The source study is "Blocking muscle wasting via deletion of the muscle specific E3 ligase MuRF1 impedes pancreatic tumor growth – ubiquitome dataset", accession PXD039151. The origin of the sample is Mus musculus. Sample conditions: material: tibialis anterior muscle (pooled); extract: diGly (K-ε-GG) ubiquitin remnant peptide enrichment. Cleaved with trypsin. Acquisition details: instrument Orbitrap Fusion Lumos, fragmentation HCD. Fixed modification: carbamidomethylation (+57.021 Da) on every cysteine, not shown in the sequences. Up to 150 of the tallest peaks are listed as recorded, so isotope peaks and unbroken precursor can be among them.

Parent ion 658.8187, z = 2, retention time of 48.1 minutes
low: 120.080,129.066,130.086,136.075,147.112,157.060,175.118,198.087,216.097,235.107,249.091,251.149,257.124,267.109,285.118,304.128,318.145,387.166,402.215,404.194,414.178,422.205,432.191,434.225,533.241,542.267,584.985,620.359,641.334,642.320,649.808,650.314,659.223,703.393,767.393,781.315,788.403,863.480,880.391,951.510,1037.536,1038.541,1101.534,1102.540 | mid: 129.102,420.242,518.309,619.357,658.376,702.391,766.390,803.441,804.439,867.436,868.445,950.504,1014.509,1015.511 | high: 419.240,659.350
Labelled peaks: y1 +R = 175.118, y3 +PF = 419.240, y4 +V = 518.309, y5 +T = 619.357, y6 +M[Oxidation] = 766.390, y7 +T = 867.436, y7(2+) = 434.225, y8 +F = 1014.509, y9 +S = 1101.534, b2 +AG = 129.066, b3 +S = 216.097, y3-NH3 = 402.215, y6-CH4SO = 702.391, y7-CH4SO = 803.441, y8-CH4SO = 950.504, y9-CH4SO = 1037.536, y9-H2O(2+) = 542.267, b3-H2O = 198.087, b4-H2O = 285.118, b5-H2O = 432.191, b6-H2O = 533.241, b8-H2O = 781.315, b9-H2O = 880.391, p-H2O(2+) = 649.808, int. SF = 235.107, int. TM[Oxidation] = 249.091, F immonium = 120.080, y3 M+1 = 420.242, y5 M+1 = 620.359, p-H2O(2+) M+1 = 650.314, y6-CH4SO M+1 = 703.393, y6 M+1 = 767.393, y7-CH4SO M+1 = 804.439, y7 M+1 = 868.445, y8-CH4SO M+1 = 951.510, y8 M+1 = 1015.511, y9-CH4SO M+1 = 1038.541, y9 M+1 = 1102.540
Ranked matches:
  AGSSFTM[Oxidation]TVPFR - 99%
Modified residues: oxidation on M7
Chemical formula: C58H89N15O18S
Theoretical neutral mass: 1315.6231 Da
Precursor error: -0.2 ppm
Share of listed intensity explained: 66%
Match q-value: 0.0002
From protein: Titin (Ttn, A2ASS6)
Location: 27989-28000
Precursor neutral mass: 1315.623 Da
Order taken from the database: A1-G2, P10-F11